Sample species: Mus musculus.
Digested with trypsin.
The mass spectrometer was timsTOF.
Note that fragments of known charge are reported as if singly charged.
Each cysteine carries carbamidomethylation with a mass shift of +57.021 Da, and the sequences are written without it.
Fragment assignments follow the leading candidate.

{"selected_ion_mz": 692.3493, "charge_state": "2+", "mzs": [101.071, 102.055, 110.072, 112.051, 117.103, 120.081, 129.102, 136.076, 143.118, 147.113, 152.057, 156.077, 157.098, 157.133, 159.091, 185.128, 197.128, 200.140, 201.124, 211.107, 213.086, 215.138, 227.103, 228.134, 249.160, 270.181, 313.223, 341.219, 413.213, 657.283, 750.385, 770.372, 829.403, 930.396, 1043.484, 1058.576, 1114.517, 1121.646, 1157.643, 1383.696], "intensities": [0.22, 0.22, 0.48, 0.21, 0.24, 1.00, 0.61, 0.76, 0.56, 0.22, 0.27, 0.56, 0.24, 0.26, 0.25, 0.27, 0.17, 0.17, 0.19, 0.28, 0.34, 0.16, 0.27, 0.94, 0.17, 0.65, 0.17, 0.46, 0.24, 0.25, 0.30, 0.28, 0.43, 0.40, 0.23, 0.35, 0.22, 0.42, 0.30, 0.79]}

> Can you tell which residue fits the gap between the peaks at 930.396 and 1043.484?
The gap equals 113.088 and corresponds to leucine or isoleucine (L/I), which has a residue mass of 113.084.

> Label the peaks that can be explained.
102.055: E immonium; 110.072: H immonium; 129.102: a2; 156.077: y1; 157.098: b2; 270.181: b3; 313.223: a4; 341.219: b4; 413.213: y4; 657.283: y6; 770.372: y7; 930.396: y8; 1043.484: y9; 1114.517: y10; 1383.696: precursor

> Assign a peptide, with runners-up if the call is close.
GVIALCIEDGSIH - very strong

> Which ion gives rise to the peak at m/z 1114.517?
Identity of m/z 1114.517: y10 - the last 10 residues (ALCIEDGSIH), charge 1+.

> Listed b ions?
b2, b3 and b4.